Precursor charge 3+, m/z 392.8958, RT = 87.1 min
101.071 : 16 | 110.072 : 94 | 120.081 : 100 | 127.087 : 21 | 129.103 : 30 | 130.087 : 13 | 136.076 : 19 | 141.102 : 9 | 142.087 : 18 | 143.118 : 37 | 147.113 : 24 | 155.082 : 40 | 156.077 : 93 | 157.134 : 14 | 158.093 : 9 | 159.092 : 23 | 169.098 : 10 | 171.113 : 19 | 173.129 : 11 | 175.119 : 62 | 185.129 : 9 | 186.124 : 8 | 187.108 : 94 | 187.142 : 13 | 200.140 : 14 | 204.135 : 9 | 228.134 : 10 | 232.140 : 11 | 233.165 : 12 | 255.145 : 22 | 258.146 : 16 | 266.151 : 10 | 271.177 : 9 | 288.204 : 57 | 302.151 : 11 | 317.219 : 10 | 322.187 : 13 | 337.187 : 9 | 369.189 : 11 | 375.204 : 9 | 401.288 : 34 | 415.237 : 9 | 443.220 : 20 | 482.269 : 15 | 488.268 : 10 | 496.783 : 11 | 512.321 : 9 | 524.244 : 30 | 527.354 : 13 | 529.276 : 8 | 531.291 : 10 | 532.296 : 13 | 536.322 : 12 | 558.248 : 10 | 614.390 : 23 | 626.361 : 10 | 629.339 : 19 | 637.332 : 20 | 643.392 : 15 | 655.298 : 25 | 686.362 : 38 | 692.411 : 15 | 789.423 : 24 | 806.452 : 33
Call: LAK[Carboxymethyl]YNQLLR
Estimated probability: 35%
Runners-up: LAK[Carboxymethyl]YNQILR (35%); anything else (30%)
The sequence fits with Ile and with Leu.
Observed mass: 1175.666 Da
Assigned peaks (best match):
101.071 : 16 "immonium Q" | 110.072 : 94 "?" | 120.081 : 100 "?" | 127.087 : 21 "?" | 129.103 : 30 "?" | 130.087 : 13 "?" | 136.076 : 19 "immonium Y" | 141.102 : 9 "?" | 142.087 : 18 "?" | 143.118 : 37 "?" | 147.113 : 24 "?" | 155.082 : 40 "?" | 156.077 : 93 "?" | 157.134 : 14 "a2" | 158.093 : 9 "y1-17" | 159.092 : 23 "?" | 169.098 : 10 "?" | 171.113 : 19 "?" | 173.129 : 11 "?" | 175.119 : 62 "y1" | 185.129 : 9 "b2" | 186.124 : 8 "?" | 187.108 : 94 "?" | 187.142 : 13 "?" | 200.140 : 14 "?" | 204.135 : 9 "?" | 228.134 : 10 "?" | 232.140 : 11 "?" | 233.165 : 12 "?" | 255.145 : 22 "?" | 258.146 : 16 "?" | 266.151 : 10 "?" | 271.177 : 9 "y2-17" | 288.204 : 57 "y2" | 302.151 : 11 "?" | 317.219 : 10 "?" | 322.187 : 13 "?" | 337.187 : 9 "?" | 369.189 : 11 "?" | 375.204 : 9 "?" | 401.288 : 34 "y3" | 415.237 : 9 "?" | 443.220 : 20 "?" | 482.269 : 15 "?" | 488.268 : 10 "y7-17^2" | 496.783 : 11 "y7^2" | 512.321 : 9 "y4-17" | 524.244 : 30 "?" | 527.354 : 13 "?" | 529.276 : 8 "?" | 531.291 : 10 "?" | 532.296 : 13 "y8^2" | 536.322 : 12 "?" | 558.248 : 10 "?" | 614.390 : 23 "?" | 626.361 : 10 "y5-17" | 629.339 : 19 "?" | 637.332 : 20 "?" | 643.392 : 15 "y5" | 655.298 : 25 "?" | 686.362 : 38 "?" | 692.411 : 15 "?" | 789.423 : 24 "y6-17" | 806.452 : 33 "y6"

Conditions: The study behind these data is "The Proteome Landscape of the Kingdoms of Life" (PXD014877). Sample details: organism: Gallus gallus; fraction: high-pH fraction 7. Digested with trypsin. Tandem mass spectra were obtained on Q Exactive by means of HCD fragmentation.